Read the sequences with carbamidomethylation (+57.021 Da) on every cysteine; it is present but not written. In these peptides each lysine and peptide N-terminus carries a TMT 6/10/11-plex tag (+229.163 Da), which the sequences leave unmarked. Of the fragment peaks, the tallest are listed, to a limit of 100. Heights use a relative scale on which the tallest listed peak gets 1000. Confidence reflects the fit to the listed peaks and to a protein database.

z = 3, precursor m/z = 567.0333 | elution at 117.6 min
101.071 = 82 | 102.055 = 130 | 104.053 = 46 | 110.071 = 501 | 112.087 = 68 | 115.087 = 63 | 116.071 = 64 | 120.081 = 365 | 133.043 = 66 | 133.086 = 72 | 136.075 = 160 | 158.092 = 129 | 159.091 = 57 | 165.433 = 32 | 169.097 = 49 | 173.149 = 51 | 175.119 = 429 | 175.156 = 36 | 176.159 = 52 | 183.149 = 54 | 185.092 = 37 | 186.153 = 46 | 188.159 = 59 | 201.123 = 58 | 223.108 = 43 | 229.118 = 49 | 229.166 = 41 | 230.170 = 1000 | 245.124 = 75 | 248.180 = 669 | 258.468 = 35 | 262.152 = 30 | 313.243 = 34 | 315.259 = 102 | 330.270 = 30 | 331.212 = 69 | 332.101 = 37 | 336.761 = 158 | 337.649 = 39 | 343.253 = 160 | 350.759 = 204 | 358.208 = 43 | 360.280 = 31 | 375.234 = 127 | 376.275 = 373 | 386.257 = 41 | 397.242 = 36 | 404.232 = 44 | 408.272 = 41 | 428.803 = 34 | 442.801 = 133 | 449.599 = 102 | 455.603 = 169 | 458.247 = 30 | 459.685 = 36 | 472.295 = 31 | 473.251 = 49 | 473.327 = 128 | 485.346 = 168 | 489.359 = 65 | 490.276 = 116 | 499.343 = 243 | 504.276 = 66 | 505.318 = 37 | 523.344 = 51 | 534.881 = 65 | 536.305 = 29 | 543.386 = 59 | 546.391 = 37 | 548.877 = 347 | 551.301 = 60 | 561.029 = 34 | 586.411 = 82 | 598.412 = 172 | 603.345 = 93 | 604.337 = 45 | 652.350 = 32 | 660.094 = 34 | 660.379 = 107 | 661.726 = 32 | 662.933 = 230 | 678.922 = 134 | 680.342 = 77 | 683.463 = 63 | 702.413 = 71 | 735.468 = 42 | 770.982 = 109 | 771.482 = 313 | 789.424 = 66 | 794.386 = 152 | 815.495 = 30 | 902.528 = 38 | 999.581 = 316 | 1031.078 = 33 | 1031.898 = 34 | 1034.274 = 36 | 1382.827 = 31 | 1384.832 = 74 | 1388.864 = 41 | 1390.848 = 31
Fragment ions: 175.119 is y1; 262.152 is y2; 375.234 is y3; 504.276 is y4; 603.345 is y5; 702.413 is y6; 815.495 is y7; 902.528 is y8; 999.581 is y9; 678.922 is y10(2+); 343.253 is b1; 350.759 is b2(2+); 442.801 is b4(2+); 499.343 is b5(2+); 548.877 is b6(2+); 598.412 is b7(2+); 662.933 is b8(2+); 158.092 is y1-NH3; 245.124 is y2-NH3; 358.208 is y3-NH3; 315.259 is a1; 561.029 is prec-H2O(3+); 397.242 is internal PSLV; 102.055 is imm(E); 112.087 is imm(R-NH3); 230.170 is whole tag
Plausible peptides: {"LKPSLVVELSR": "confident, 99%"}
Elemental formula: C72[13C]8H141N17[15N]2O20
Theoretical neutral mass: 1698.0809 Da
Explained intensity: 41%
Bonds covered: 10 of 10
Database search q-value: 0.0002
Protein match: AP-5 complex subunit zeta-1 (Ap5z1, Q3U829)

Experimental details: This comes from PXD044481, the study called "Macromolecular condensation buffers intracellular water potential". This sample is of Mus musculus origin. Sample conditions: material: primary lung fibroblasts; tmt channels: control, hypoosmotic, hyperosmotic, low temperature, high temperature (duplicates) mixed in one run. Digestion enzyme: trypsin. Recorded with HCD fragmentation (instrument: Q Exactive).